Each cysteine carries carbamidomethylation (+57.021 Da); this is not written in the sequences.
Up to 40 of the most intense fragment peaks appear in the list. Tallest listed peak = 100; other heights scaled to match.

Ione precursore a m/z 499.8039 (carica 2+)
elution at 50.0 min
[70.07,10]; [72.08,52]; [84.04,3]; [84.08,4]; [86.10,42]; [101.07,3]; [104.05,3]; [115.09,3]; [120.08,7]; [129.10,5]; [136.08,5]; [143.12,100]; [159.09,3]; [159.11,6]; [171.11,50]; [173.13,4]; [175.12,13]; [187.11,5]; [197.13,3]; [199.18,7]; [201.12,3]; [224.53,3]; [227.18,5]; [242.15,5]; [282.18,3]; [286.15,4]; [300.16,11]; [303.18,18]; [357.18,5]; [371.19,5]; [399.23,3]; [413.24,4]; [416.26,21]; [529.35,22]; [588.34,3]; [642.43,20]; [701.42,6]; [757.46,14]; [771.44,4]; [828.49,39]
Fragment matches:
72.08,imm(V)
86.10,imm(L/I)
143.12,a(2)
171.11,b(2)
175.12,y(1)
199.18,int(LL-28)
227.18,int(LL)
242.15,b(3)
300.16,int(ADL)
303.18,y(3)
357.18,b(4)
399.23,y(4)-17
413.24,int(ADLL)
416.26,y(4)
529.35,y(5)
642.43,y(6)
757.46,y(7)
828.49,y(8)
Sequence: AVADLLLGAR
Estimated confidence: 99%
Formula: C44H79N13O13
Monoisotopic mass: 997.5920 Da
Mass error: +1.2 ppm
Share of listed intensity explained: 82%
Neutral mass: 997.593 Da
Residues the ladder does not order: A1-V2, G8-A9

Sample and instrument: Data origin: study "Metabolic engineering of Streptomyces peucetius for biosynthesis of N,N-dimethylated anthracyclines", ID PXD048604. The analysed material came from Streptomyces peucetius subsp. caesius. Protease used: trypsin. Instrument: Q Exactive HF, HCD.